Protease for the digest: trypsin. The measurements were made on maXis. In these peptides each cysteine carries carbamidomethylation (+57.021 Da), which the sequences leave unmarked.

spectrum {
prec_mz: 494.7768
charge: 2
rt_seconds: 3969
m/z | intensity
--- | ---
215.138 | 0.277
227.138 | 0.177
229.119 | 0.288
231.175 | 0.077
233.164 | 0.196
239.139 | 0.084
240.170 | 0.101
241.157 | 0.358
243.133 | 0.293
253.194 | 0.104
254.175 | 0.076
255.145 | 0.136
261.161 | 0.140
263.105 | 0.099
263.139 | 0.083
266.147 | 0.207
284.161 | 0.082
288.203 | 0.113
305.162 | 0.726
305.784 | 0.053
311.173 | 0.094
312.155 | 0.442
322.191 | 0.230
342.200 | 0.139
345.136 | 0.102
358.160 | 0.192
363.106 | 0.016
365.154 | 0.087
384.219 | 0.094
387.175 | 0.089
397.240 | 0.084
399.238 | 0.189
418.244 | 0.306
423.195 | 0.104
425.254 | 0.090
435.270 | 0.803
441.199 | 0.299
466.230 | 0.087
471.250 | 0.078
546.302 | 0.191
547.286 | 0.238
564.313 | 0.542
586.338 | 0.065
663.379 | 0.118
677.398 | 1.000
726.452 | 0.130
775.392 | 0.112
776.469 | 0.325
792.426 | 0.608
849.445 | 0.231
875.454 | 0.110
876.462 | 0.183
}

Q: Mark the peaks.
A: {"288.203": "y(2)", "435.270": "y(3)", "663.379": "y(5)", "792.426": "y(6)", "441.199": "b(4)", "418.244": "y(3)-NH3", "775.392": "y(6)-NH3", "358.160": "int(EDL)"}

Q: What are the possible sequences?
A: VPEDLFIR [0.98]